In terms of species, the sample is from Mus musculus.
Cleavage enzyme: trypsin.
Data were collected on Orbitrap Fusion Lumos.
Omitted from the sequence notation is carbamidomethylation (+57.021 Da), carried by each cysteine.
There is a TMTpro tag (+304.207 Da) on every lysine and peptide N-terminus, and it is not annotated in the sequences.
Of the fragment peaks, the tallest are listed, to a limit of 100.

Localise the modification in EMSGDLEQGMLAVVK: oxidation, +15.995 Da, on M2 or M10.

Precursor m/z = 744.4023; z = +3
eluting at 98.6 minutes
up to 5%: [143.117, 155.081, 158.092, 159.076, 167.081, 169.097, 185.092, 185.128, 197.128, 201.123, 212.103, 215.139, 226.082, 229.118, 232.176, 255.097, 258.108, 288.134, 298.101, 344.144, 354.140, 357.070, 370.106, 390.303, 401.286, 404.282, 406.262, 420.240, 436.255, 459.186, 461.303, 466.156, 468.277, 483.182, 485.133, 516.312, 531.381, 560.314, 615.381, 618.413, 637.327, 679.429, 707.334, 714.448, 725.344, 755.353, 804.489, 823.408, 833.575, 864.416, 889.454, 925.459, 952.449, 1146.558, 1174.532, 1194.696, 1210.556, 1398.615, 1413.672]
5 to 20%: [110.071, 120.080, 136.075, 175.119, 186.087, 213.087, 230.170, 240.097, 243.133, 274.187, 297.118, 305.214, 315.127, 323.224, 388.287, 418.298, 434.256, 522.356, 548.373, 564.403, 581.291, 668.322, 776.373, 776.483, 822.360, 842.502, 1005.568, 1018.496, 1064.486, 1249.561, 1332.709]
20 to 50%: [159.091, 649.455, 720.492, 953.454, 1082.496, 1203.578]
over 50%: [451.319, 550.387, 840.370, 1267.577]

The site that agrees with b5 at 840.370, b7 at 1082.496 and b9 at 1267.577 is M2 and not M10. Assigned site M2: EM[Oxidation]SGDLEQGMLAVVK.

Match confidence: 0.99
Labelled peaks: 158.092 internal QG-28 | 185.128 internal LA | 186.087 internal QG | 201.123 internal DL-28 | 215.139 internal LE-28 | 229.118 internal DL | 240.097 internal EQ-18 | 243.133 internal LE | 258.108 internal EQ | 297.118 internal EQG-18 | 305.214 whole tag | 315.127 internal EQG | 406.262 a1 | 434.256 b1 | 451.319 y1 | 550.387 y2 | 581.291 b2 | 649.455 y3 | 668.322 b3 | 707.334 b4-18 | 720.492 y4 | 725.344 b4 | 776.373 b5-64 | 822.360 b5-18 | 833.575 y5 | 840.370 b5 | 889.454 b6-64 | 925.459 a6 | 953.454 b6 | 1018.496 b7-64 | 1064.486 b7-18 | 1082.496 b7 | 1146.558 b8-64 | 1203.578 b9-64 | 1210.556 b8 | 1249.561 b9-18 | 1267.577 b9 | 1398.615 b10